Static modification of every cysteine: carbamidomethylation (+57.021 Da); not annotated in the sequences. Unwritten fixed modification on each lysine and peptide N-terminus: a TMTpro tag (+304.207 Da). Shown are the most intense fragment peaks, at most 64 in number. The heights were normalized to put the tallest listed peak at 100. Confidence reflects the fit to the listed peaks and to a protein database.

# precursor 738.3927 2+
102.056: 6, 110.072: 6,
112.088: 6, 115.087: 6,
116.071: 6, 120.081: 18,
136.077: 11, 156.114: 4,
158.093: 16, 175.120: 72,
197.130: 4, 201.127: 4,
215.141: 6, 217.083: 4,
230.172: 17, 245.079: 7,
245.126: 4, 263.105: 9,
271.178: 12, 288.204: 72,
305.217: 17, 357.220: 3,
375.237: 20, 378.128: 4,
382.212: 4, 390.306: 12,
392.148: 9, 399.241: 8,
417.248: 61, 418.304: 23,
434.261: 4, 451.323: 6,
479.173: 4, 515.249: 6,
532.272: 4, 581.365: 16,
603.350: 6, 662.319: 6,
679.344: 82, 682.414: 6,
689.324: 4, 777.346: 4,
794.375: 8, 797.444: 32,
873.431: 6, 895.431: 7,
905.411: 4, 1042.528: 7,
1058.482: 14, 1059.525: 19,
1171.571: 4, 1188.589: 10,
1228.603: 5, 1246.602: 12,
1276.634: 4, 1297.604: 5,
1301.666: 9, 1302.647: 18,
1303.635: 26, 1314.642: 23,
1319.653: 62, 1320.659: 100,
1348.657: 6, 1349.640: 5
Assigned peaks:
175.120 → y1+
288.204 → y2+
417.248 → y3+
532.272 → y4+
679.344 → y5+
794.375 → y6+
895.431 → y7+
1058.482 → y8+
418.304 → b1+
581.365 → b2+
682.414 → b3+
797.444 → b4+
1059.525 → b6+
1188.589 → b7+
1301.666 → b8+
158.093 → y1-NH3+
271.178 → y2-NH3+
399.241 → y3-H2O+
515.249 → y4-NH3+
662.319 → y5-NH3+
777.346 → y6-NH3+
390.306 → a1+
217.083 → int TD
245.079 → int DE
263.105 → int DF
392.148 → int FDE
102.056 → immonium E
112.088 → immonium R-NH3
120.081 → immonium F
136.077 → immonium Y
305.217 → whole tag
Candidate: LYTDFDEIR (confidence 99%)
Molecular formula: C61[13C]7H103N13[15N]2O21; Precursor mass error: +5.4 ppm; Matched intensity: 59%; Backbone bonds with an ion: 8 of 8; Protein match: Dynamin-1-like protein (Dnm1l, Q8K1M6); Species: Mus musculus; Observed mass: 1474.771 Da; Order not fixed by the main ion series: none

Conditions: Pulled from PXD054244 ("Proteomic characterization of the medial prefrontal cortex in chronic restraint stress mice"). Sample: Mus musculus. Sample details: material: medial prefrontal cortex. Digestion was done with trypsin. Instrument = Orbitrap Fusion Lumos.